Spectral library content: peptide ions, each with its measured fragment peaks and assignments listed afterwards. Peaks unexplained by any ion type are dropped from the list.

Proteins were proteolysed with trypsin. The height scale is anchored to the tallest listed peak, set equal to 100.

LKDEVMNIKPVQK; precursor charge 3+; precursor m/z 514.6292
m/z:104.053; abundance:4.1; label:imm(M),
m/z:129.101; abundance:100.0; label:y1-H2O,
m/z:147.111; abundance:17.8; label:y1,
m/z:258.140; abundance:7.7; label:y2-NH3,
m/z:275.174; abundance:6.0; label:y2,
m/z:463.241; abundance:7.1; label:b8-H2O++,
m/z:471.296; abundance:22.3; label:y4,
m/z:585.330; abundance:3.7; label:b5,
m/z:599.386; abundance:10.8; label:y5,
m/z:712.463; abundance:4.6; label:y6,
m/z:813.368; abundance:2.7; label:b7-NH3,
m/z:826.517; abundance:9.0; label:y7,
m/z:830.408; abundance:5.5; label:b7,
m/z:943.488; abundance:2.8; label:b8,
m/z:957.556; abundance:12.0; label:y8,
m/z:1056.624; abundance:4.2; label:y9,
m/z:1283.682; abundance:3.0; label:y11-NH3,
m/z:1300.695; abundance:14.6; label:y11,
m/z:1428.789; abundance:14.4; label:y12
Estimated probability: 99%

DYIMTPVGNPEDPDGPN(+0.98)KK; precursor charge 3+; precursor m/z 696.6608
m/z:129.101; abundance:100.0; label:y1-H2O,
m/z:136.076; abundance:22.5; label:imm(Y),
m/z:279.100; abundance:40.3; label:b2,
m/z:527.285; abundance:16.5; label:y5-NH3,
m/z:544.310; abundance:17.7; label:y5,
m/z:756.388; abundance:38.7; label:y7,
m/z:871.416; abundance:9.2; label:y8,
m/z:1097.511; abundance:36.9; label:y10,
m/z:1268.576; abundance:18.7; label:y12,
m/z:1464.697; abundance:49.1; label:y14,
m/z:1565.749; abundance:21.2; label:y15
Estimated probability: 85%

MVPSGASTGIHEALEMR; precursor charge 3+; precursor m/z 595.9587
m/z:110.071; abundance:77.6; label:imm(H),
m/z:175.117; abundance:13.7; label:y1,
m/z:203.121; abundance:68.9; label:a2,
m/z:215.137; abundance:25.3; label:int LE-CO,
m/z:231.118; abundance:12.9; label:b2,
m/z:243.134; abundance:28.0; label:int LE,
m/z:306.160; abundance:25.3; label:y2,
m/z:313.150; abundance:9.1; label:int PSGA,
m/z:548.285; abundance:7.7; label:y4,
m/z:619.322; abundance:26.1; label:y5,
m/z:748.366; abundance:42.0; label:y6,
m/z:885.425; abundance:61.2; label:y7,
m/z:998.499; abundance:12.4; label:y8,
m/z:1055.532; abundance:30.4; label:y9,
m/z:1156.582; abundance:14.6; label:y10,
m/z:1243.609; abundance:39.3; label:y11,
m/z:1314.639; abundance:10.7; label:y12,
m/z:1371.667; abundance:52.4; label:y13,
m/z:1440.686; abundance:18.3; label:y14-H2O,
m/z:1458.699; abundance:100.0; label:y14,
m/z:1555.755; abundance:46.2; label:y15
Estimated probability: 99%

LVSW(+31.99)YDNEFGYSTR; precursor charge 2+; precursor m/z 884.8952
m/z:120.081; abundance:10.4; label:imm(F),
m/z:136.077; abundance:10.8; label:imm(Y),
m/z:185.163; abundance:46.1; label:a2,
m/z:213.157; abundance:25.3; label:b2,
m/z:300.193; abundance:6.6; label:b3,
m/z:363.200; abundance:14.1; label:y3,
m/z:526.263; abundance:6.4; label:y4,
m/z:583.284; abundance:27.3; label:y5,
m/z:730.353; abundance:32.5; label:y6,
m/z:859.395; abundance:14.5; label:y7,
m/z:973.439; abundance:34.9; label:y8,
m/z:1088.465; abundance:51.5; label:y9,
m/z:1251.529; abundance:100.0; label:y10,
m/z:1469.600; abundance:7.0; label:y11,
m/z:1538.623; abundance:7.3; label:y12-H2O,
m/z:1556.632; abundance:20.6; label:y12
Estimated probability: 90%